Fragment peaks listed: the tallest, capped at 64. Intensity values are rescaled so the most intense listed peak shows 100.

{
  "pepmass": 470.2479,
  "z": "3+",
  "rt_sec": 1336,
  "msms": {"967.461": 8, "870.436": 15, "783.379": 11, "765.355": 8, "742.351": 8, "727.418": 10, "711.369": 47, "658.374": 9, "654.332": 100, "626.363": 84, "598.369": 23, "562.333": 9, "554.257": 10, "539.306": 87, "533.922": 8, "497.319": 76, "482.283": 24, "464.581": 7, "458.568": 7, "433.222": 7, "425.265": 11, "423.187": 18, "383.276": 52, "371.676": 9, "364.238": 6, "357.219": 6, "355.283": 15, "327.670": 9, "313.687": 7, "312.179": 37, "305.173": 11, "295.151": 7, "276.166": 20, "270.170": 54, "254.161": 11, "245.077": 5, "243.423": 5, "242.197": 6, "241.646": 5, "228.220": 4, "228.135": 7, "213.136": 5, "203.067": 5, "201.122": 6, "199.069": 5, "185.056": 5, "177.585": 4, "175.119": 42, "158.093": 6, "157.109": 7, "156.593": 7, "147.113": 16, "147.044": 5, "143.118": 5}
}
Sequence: RLINEEDGGIHR
How sure: 0.99
Mods: none
Molecular formula: C58H97N21O20
Monoisotopic mass: 1407.7219 Da
Error: -0.0 ppm
Cleavages seen: 9 of 11
Peptide ends: one end was not made by the enzyme
Residues whose order the peaks leave open: R1-I3
Peak identities: y6 (654.332), y5 (539.306), b5 (626.363), b4 (497.319), b3 (383.276), y1 (175.119), y2 (312.179), y4 (482.283), a5 (598.369), a3 (355.283), b7 (870.436), y7 (783.379), b5-17(2+) (305.173), y3 (425.265), y6(2+) (327.670), b9-17 (967.461), y7-18 (765.355), int IN (228.135), y1-18 (157.109), b5(2+) (313.687), parent-17(3+) (464.581), y2(2+) (156.593), y2-17 (295.151), a2 (242.197), y1-17 (158.093), y3(2+) (213.136), int ED (245.077), y4(2+) (241.646)

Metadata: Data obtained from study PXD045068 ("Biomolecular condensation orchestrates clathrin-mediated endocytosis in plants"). The material is from Arabidopsis thaliana. Recorded for this sample: strain: PSB-D; material: cell suspension culture. Protein digestion was performed with trypsin. Mass spectrometer: Q Exactive.